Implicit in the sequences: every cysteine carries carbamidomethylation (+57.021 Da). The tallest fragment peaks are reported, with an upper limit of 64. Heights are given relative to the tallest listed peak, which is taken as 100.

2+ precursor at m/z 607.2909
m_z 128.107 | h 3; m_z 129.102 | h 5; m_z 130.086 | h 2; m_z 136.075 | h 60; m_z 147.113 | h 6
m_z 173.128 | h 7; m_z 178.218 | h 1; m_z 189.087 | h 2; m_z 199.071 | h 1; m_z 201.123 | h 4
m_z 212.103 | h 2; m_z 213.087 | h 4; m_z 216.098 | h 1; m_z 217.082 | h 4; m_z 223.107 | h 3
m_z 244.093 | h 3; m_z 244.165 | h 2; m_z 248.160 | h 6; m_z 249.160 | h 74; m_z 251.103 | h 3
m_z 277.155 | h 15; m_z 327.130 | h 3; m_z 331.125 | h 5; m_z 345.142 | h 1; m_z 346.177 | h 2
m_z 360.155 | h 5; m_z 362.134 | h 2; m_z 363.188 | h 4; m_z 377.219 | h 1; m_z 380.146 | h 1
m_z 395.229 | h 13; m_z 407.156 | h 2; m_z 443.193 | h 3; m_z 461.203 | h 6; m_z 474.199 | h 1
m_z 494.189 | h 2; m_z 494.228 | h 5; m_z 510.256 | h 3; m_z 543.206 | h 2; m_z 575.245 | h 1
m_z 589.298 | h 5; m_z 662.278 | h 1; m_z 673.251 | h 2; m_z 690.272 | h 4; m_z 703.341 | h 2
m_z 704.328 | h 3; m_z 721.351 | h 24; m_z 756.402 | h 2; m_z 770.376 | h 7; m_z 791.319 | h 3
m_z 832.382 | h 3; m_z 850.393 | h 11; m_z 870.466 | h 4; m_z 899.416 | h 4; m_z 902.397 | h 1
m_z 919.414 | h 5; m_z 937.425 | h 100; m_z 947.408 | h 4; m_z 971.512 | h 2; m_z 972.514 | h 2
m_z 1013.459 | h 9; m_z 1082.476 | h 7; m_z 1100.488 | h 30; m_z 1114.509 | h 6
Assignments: y1 (147.113) | y2 (248.160) | y3 (395.229) | y4 (510.256) | y6 (721.351) | y7 (850.393) | y8 (937.425) | y9 (1100.488) | b2 (277.155) | b6 (704.328) | y1-H2O (129.102) | y1-NH3 (130.086) | y3-H2O (377.219) | y5-H2O (589.298) | y6-H2O (703.341) | y7-H2O (832.382) | y8-H2O (919.414) | y9-H2O (1082.476) | b3-H2O (346.177) | a2 (249.160) | internal SE-CO (189.087) | internal SE-H2O (199.071) | internal NP (212.103) | internal PD (213.087) | internal EN-CO (216.098) | internal SE (217.082) | internal YS-CO (223.107) | internal EN (244.093) | internal YS (251.103) | internal NPD (327.130) | internal SEN (331.125) | internal PDF (360.155) | internal YSE-H2O (362.134) | internal YSE (380.146) | internal PDFT (461.203) | internal NPDF (474.199) | internal YSEN (494.189) | Imm-Y (136.075)
Candidates: {"IYSENPDFTK": "secure"}
PTMs: none; Elemental formula: C55H80N12O19; Theoretical neutral mass: 1212.5663 Da; Backbone bonds with an ion: 8 of 9; From protein: PKD domain containing protein (Fjoh_2080, A5FI55); Protein positions: 133-142; Species: Flavobacterium johnsoniae; Neutral mass: 1212.567 Da

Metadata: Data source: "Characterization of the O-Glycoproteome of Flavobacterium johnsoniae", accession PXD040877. Species sampled: Flavobacterium johnsoniae UW101. Sample conditions: strain: UW101; extract: SDS-PAGE gel bands, trypsin digest. Enzyme used for proteolysis: trypsin. MS instrument: Orbitrap Fusion Lumos.